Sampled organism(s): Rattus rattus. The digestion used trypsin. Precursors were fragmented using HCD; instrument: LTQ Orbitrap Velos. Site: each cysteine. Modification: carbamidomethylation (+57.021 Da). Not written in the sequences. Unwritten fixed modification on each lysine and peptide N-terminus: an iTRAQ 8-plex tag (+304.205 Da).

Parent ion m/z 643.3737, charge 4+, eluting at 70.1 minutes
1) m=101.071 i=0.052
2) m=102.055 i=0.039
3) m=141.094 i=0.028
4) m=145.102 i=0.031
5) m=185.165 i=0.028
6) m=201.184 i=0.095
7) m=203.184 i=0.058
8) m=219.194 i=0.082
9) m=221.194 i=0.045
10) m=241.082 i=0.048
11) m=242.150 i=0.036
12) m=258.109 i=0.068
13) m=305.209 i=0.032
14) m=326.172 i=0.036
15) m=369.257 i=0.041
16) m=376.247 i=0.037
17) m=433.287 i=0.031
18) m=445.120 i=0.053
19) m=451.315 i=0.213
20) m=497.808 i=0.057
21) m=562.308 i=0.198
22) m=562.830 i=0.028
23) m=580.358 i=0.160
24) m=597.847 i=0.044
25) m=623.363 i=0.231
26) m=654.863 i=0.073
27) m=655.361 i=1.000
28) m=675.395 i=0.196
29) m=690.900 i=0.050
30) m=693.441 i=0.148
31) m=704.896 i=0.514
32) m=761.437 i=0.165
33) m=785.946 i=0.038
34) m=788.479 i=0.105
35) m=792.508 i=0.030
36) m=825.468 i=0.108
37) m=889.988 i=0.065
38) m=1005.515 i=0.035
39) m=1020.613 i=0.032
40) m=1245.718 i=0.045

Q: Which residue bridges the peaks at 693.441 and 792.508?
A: gap=99.067; residue=valine (V); residue mass=99.068

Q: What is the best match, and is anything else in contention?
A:
* KQEEADVIQEVLEK | firm

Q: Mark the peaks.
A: 451.315 y1, 580.358 y2, 693.441 y3, 792.508 y4, 369.257 b1++, 433.287 b2++, 497.808 b3++, 597.847 b5++, 655.361 b6++, 704.896 b7++, 761.437 b8++, 825.468 b9++, 889.988 b10++, 242.150 internal-IQ, 258.109 internal-QE, 101.071 Q immonium, 102.055 E immonium, 305.209 tag ion

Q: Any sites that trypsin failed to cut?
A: After K1; 1 in total.

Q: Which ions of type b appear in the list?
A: b1, b2, b3, b5, b6, b7, b8, b9 and b10.

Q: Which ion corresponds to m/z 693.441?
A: Peak m/z 693.441 -> y3: the last 3 residues (LEK), charge 1+.

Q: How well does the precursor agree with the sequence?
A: Referenced to the computed m/z of 643.3756, the error is -2.9 ppm.